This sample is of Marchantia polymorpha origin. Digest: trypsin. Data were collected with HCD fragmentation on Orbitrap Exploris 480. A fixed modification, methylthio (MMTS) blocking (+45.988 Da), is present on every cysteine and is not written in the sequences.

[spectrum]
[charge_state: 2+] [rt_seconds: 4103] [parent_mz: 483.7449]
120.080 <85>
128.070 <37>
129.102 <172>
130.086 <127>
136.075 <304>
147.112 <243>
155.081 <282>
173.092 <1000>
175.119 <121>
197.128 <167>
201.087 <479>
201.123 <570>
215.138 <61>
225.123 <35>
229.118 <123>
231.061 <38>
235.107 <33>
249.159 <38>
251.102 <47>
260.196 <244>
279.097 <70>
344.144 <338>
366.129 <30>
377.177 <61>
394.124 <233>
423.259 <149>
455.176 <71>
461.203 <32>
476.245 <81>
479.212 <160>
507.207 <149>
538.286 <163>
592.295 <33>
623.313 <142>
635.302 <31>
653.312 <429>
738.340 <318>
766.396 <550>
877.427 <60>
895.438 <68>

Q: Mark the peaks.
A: 147.112 (y1), 260.196 (y2), 423.259 (y3), 538.286 (y4), 653.312 (y5), 766.396 (y6), 895.438 (y7), 201.087 (b2), 129.102 (y1-H2O), 130.086 (y1-NH3), 635.302 (y5-H2O), 877.427 (y7-H2O), 173.092 (a2), 201.123 (internal ID-CO), 229.118 (internal ID), 231.061 (internal DD), 251.102 (internal DY-CO), 279.097 (internal DY), 344.144 (internal IDD), 394.124 (internal DDY), 507.207 (internal IDDY), 136.075 (Y immonium)

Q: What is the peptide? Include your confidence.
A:
1. AEIDDYLK [highly likely, 90%]